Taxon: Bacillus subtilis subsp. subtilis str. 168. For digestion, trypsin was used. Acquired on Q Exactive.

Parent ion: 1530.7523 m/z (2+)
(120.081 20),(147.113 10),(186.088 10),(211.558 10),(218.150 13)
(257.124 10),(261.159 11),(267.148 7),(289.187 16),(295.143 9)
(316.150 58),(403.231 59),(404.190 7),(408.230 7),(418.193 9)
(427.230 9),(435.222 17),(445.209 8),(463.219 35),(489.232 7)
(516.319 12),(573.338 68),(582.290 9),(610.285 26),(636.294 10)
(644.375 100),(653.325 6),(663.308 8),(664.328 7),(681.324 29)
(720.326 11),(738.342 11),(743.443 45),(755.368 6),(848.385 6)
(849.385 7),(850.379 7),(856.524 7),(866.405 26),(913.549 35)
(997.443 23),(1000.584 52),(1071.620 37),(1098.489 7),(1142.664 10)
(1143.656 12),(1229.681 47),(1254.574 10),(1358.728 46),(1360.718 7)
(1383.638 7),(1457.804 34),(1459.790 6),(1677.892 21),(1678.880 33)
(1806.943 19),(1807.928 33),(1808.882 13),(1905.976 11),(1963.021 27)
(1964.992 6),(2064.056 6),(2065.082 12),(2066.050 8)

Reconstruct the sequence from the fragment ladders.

A precursor at m/z 1530.7523 with charge 2+ means a neutral mass of 3059.490 Da.

With water plus a proton (19.018) as the starting point, the y ladder from the C-terminus reads:
y1 147.113: +128.095 = K
y2 218.150: +71.037 = A
y3 289.187: +71.037 = A
y4 403.231: +114.044 = N
y5 516.319: +113.088 = L/I
y6 573.338: +57.019 = G
y7 644.375: +71.037 = A
y8 743.443: +99.068 = V
y9 856.524: +113.081 = L/I
y10 913.549: +57.025 = G
y11 1000.584: +87.035 = S
y12 1071.620: +71.036 = A
y13 1142.664: +71.044 = A
y14 1229.681: +87.017 = S
y15 1358.728: +129.047 = E
y16 1457.804: +99.076 = V
y18 1677.892: +220.088 = a gap that fits G + Y (order open)
y19 1806.943: +129.051 = E
y21 1963.021: +156.078 = a gap that fits G + V (order open)
y22 2064.056: +101.035 = T
Step from the final y ion to the whole peptide (MH+): 996.44 = a stretch of undetermined residues

For the b series, read from the N-terminus and start from a proton (1.007):
b(n) 316.150: +315.143 = a stretch of undetermined residues
b(n) 463.219: +147.069 = F
b(n) 610.285: +147.066 = F
b(n) 681.324: +71.039 = A
b(n) 738.342: +57.018 = G
b(n) 866.405: +128.063 = Q
b(n) 997.443: +131.038 = M
b(n) 1098.489: +101.046 = T
b(n) 1254.574: +156.085 = a gap that fits R, or G + V (order open)

Combined: <gap 315.143>FFAGQMT<gap 156.085>E<gap 220.088>VESAASGLVAGLNAAK. These steps give only the mass of each gap. Mass does not tell L from I, so L stands for either.

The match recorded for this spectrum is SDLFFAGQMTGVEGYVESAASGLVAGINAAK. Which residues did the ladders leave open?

315.143: SDL, 315.143 by calculation
156.085: GV, 156.090 by calculation
220.088: GY, 220.085 by calculation
Its calculated mass is 3059.491 Da, and the precursor gives 3059.490.

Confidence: very high
Peaks accounted for: 147.11 y1; 218.15 y2; 289.19 y3; 403.23 y4; 516.32 y5; 573.34 y6; 644.38 y7; 743.44 y8; 856.52 y9; 913.55 y10; 1000.58 y11; 1071.62 y12; 1142.66 y13; 1229.68 y14; 1358.73 y15; 1457.80 y16; 1677.89 y18; 1806.94 y19; 1905.98 y20; 1963.02 y21; 2064.06 y22; 316.15 b3; 463.22 b4; 610.29 b5; 681.32 b6; 738.34 b7; 866.41 b8; 997.44 b9; 1098.49 b10; 1254.57 b12; 1383.64 b13; 445.21 b4-H2O; 663.31 b6-H2O; 720.33 b7-H2O; 848.39 b8-H2O; 849.39 b8-NH3; 435.22 a4; 582.29 a5; 653.33 a6; 186.09 internal GQ; 257.12 internal AGQ; 261.16 internal LF; 267.15 internal FF-CO; 295.14 internal FF; 404.19 internal FAGQ; 408.23 internal LFF; 120.08 immonium F